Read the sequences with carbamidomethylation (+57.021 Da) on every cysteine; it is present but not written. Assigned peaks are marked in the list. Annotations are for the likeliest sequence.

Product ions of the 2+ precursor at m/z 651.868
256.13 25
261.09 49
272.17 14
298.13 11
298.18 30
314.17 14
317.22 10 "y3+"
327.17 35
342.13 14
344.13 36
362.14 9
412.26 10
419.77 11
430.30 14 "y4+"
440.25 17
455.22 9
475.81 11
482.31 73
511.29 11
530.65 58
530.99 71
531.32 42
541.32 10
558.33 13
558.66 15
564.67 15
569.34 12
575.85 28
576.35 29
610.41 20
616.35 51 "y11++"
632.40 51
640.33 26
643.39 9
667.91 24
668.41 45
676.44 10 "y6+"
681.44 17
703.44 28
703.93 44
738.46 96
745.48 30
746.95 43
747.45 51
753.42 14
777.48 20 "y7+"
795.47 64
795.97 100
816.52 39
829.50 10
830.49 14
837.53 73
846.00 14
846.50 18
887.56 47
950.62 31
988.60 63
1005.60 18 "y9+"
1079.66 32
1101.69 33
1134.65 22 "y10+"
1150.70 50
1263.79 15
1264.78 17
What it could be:
- APEDLTFVLIGK 90%
Formula: C61H99N13O18; Intensity explained: 7%; Cleavages seen: 7 of 11; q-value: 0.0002; Protein: Peptidase, M16 (Pitrilysin) family (MXAN_0792, Q1DE68); Location: 445-456; Organism: Myxococcus xanthus; Peptide ends: one end was not made by the enzyme; Order taken from the database: D4-L5, F7-V8, I10-K12

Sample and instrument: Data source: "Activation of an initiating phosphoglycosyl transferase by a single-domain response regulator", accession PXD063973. The material is from Myxococcus xanthus DK 1622. Recorded for this sample: strain: DK1622 background; material: cells. Proteins were digested with trypsin. MS/MS on Orbitrap Exploris 480, fragmentation by HCD.